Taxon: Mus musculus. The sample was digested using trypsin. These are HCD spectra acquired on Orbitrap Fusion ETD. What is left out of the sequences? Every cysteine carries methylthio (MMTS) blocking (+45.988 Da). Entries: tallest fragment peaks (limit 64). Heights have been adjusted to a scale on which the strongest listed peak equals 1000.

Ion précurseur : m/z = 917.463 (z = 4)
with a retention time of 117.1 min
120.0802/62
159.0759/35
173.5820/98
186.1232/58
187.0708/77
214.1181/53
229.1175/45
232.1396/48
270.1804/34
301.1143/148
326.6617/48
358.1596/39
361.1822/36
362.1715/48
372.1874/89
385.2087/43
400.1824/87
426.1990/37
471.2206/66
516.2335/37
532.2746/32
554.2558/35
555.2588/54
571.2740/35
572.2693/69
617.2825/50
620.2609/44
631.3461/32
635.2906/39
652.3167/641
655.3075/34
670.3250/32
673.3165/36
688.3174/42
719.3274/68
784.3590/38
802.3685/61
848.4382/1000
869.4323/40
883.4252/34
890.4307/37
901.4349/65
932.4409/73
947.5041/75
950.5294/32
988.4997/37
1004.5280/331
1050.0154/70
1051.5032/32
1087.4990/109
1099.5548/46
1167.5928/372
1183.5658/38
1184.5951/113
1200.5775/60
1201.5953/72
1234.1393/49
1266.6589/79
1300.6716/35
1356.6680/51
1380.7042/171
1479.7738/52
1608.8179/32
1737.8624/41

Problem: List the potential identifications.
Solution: GENVATTEVADIVGLVDFVEEVNVYGVPVPGHEGR
Match probability: 0.99
Alternative assignments: -

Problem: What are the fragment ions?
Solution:
120.0802	imm F
159.0759	a2
186.1232	int NV-CO
187.0708	b2
214.1181	int NV
229.1175	int EV
232.1396	y2
270.1804	int IVG
301.1143	b3
326.6617	y6 2+
358.1596	int VEE
361.1822	y3
362.1715	int VDF
372.1874	a4
385.2087	int DIVG
400.1824	b4
471.2206	b5
554.2558	b6-H2O
555.2588	y5
572.2693	b6
635.2906	y6-NH3
652.3167	y6
655.3075	b7-H2O
673.3165	b7
802.3685	b8
848.4382	y8
869.4323	y16 2+
883.4252	b9-H2O
901.4349	b9
947.5041	y9
1004.5280	y10
1050.0154	y19 2+
1087.4990	b11
1099.5548	y20 2+
1167.5928	y11
1184.5951	y22 2+
1200.5775	b12
1234.1393	y23 2+
1266.6589	y12
1356.6680	b14
1380.7042	y13
1479.7738	y14
1608.8179	y15
1737.8624	y16